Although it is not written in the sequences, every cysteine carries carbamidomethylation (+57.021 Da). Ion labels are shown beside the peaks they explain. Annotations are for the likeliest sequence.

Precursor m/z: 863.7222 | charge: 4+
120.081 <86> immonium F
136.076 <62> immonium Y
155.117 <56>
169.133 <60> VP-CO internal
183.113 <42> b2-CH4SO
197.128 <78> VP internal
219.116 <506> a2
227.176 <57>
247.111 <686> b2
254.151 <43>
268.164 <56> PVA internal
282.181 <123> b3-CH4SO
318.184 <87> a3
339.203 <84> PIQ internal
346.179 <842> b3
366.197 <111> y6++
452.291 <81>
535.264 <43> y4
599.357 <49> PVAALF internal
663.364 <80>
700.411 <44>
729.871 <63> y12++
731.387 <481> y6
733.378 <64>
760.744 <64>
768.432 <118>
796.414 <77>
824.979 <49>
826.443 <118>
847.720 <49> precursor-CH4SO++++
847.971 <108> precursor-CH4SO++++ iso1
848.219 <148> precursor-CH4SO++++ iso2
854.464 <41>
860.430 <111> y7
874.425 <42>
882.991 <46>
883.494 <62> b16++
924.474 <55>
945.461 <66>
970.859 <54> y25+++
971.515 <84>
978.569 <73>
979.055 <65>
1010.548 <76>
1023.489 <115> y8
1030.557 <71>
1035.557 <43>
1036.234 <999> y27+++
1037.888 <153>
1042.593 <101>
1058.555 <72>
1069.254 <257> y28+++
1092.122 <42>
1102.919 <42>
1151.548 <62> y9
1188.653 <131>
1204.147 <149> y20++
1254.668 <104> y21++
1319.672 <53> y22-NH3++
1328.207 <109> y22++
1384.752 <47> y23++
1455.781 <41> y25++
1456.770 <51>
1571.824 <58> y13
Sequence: M(ox)VVPVAALFTPLKERPDLPPIQYEPVLCSR (confidence 0.99)
Mods: oxidation on M1; Precursor error: +5.5 ppm; Bonds covered: 15 of 29

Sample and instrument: The sample originates from Homo sapiens. Proteolysis was carried out with trypsin. Peptides were fragmented with HCD.